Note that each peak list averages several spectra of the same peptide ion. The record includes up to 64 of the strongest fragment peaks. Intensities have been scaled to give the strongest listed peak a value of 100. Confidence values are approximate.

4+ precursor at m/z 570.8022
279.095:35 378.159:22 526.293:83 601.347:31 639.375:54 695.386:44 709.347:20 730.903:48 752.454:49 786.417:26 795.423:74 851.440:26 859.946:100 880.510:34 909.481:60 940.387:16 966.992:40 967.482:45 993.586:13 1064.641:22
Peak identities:
526.293	y4+
639.375	y5+
752.454	y6+
880.510	y7+
993.586	y8+
1064.641	y9+
601.347	y10++
695.386	y12++
730.903	y13++
795.423	y14++
859.946	y15++
909.481	y16++
966.992	y17++
786.417	y14-H2O++
851.440	y15-NH3++
279.095	YD internal
378.159	YDV internal
967.482	y17++ isotope
Rank 1: AIYDVEEATSHALQIILEHK (99%)
Mods: none | Elemental formula: C102H162N26O33 | Explained intensity: 96% | Bond coverage: 13 of 19

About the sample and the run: Species sampled: Zea mays. Acquired with CID fragmentation.